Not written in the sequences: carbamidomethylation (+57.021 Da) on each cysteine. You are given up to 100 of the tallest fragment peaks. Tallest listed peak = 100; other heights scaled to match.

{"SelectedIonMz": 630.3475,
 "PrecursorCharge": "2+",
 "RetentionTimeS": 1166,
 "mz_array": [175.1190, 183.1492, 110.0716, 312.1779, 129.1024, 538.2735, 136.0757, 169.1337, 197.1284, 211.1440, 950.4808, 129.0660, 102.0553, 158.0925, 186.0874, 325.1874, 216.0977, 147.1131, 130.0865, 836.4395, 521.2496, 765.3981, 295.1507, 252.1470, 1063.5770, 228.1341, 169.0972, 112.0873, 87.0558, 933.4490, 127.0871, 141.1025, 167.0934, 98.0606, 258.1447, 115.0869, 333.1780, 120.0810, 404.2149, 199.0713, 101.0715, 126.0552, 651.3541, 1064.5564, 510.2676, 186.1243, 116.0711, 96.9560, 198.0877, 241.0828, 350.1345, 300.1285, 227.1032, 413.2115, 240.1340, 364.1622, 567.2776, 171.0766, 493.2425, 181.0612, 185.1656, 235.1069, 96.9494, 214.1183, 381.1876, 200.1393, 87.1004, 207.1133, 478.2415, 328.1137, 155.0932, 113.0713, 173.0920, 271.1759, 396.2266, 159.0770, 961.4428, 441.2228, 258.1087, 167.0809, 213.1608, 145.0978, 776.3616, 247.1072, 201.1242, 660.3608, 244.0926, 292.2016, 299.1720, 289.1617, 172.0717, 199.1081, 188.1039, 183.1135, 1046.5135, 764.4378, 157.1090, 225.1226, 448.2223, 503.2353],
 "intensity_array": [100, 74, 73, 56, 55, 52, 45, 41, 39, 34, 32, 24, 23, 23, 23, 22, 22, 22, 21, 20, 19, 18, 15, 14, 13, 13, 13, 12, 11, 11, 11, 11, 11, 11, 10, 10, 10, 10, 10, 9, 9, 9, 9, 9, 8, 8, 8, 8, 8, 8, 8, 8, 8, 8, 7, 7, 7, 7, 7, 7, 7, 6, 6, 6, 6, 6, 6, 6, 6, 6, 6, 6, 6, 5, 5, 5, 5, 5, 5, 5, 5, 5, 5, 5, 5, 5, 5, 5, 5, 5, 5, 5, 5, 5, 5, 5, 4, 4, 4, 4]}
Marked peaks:
- imm. N, 87.0558
- imm. E, 102.0553
- imm. H, 110.0716
- imm. R-NH3, 112.0873
- y1-H2O, 157.1090
- y1-NH3, 158.0925
- a2, 169.1337
- y1, 175.1190
- b2, 197.1284
- b3-H2O, 292.2016
- y2-NH3, 295.1507
- internal-LNA, 299.1720
- internal-NAN, 300.1285
- y2, 312.1779
- internal-PLN, 325.1874
- internal-PEH, 364.1622
- internal-PLNA, 396.2266
- internal-LNAN, 413.2115
- y3, 441.2228
- internal-PLNAN, 510.2676
- y4-NH3, 521.2496
- y4, 538.2735
- y5, 651.3541
- y6, 765.3981
- y7, 836.4395
- y8-NH3, 933.4490
- y8, 950.4808
Peptide candidates:
1. VPLNANIPEHR, 0.99
PTMs: none; Chemical formula: C55H90N18O16; Error: +1.8 ppm; Bonds covered: 9 of 10; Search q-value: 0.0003; Observed mass: 1258.680 Da

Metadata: Protein digestion was performed with trypsin. Which fragmentation method? HCD.